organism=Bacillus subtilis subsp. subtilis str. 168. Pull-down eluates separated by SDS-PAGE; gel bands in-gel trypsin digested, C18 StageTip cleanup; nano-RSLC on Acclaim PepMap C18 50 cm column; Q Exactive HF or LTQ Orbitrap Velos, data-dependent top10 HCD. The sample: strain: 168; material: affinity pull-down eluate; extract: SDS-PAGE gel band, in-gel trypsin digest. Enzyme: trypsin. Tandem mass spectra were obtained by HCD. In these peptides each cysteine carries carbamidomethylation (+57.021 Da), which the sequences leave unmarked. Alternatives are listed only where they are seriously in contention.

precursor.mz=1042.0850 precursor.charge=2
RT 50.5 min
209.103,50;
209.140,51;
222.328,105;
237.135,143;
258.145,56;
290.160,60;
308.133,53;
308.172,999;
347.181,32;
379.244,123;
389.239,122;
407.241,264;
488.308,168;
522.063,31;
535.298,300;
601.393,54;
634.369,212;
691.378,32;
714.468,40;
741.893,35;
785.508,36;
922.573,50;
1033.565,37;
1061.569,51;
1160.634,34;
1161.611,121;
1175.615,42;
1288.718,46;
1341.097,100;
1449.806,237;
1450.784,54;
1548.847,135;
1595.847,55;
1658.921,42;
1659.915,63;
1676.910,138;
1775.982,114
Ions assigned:
  209.103 int. AH
  209.140 int. HV-CO
  237.135 int. HV
  258.145 y2-H2O
  290.160 b3-H2O
  308.172 b3
  379.244 a4
  389.239 y3
  407.241 b4
  488.308 y4
  535.298 b5
  601.393 y5
  634.369 b6
  691.378 b7
  714.468 y6
  741.893 b14++
  785.508 y7
  922.573 y8
  1033.565 parent-NH3++
  1161.611 b11
  1449.806 y13
  1548.847 y14
  1595.847 b15
  1658.921 y15-H2O
  1659.915 y15-NH3
  1676.910 y15
  1775.982 y16
Top candidate: VAHVQVGNNLEHALLVLT[Formyl]K
Confidence in the match: probable, 90%
PTMs: formylation on T18 | Formula: C93H155N27O27 | Calculated monoisotopic mass: 2082.1586 Da | Matched intensity: 87% | Bond coverage: 11 of 18 | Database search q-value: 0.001 | Species: Bacillus subtilis | Order taken from the database: V1-H3, N8-E11, L17-K19